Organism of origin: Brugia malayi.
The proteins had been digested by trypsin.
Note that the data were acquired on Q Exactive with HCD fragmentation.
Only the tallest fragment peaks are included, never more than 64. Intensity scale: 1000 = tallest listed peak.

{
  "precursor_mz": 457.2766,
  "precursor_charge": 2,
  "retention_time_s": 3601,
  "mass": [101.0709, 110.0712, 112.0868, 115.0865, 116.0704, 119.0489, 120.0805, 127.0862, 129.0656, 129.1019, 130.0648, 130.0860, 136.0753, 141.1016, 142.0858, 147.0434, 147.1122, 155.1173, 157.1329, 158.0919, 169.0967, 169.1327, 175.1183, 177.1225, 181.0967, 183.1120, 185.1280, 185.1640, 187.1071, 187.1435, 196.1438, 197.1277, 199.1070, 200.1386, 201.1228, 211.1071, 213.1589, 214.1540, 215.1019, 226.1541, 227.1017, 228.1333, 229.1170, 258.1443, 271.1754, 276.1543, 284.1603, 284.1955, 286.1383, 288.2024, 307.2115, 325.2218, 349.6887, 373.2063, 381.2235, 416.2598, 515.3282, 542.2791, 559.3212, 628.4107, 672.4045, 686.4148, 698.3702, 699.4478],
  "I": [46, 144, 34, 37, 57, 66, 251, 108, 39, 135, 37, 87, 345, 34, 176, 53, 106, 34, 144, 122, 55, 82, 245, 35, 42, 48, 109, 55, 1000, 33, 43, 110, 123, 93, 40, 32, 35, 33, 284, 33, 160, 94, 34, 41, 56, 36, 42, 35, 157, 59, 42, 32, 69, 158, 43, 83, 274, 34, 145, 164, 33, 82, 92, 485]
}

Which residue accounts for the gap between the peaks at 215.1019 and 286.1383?
They sit 71.0364 apart, and that matches alanine (A) (residue mass 71.0371).

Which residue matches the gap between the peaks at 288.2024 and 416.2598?
The spacing of 128.0574 matches glutamine (Q), whose residue mass is 128.0586.

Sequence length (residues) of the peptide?
Its length is 8 residues.

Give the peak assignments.
175.12: y1 | 288.20: y2 | 416.26: y3 | 515.33: y4 | 628.41: y5 | 699.45: y6 | 215.10: b2 | 286.14: b3 | 158.09: y1-NH3 | 271.18: y2-NH3 | 187.11: a2 | 258.14: a3 | 157.13: internal AL-CO | 185.13: internal AL | 185.16: internal LV-CO | 200.14: internal VQ-CO | 213.16: internal LV | 228.13: internal VQ | 284.20: internal VAL | 101.07: imm(Q) | 112.09: imm(R-NH3)

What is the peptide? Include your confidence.
1) DVALVQLR (0.99)

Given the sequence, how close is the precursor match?
From the calculated m/z, 457.2769, an error of -0.7 ppm follows.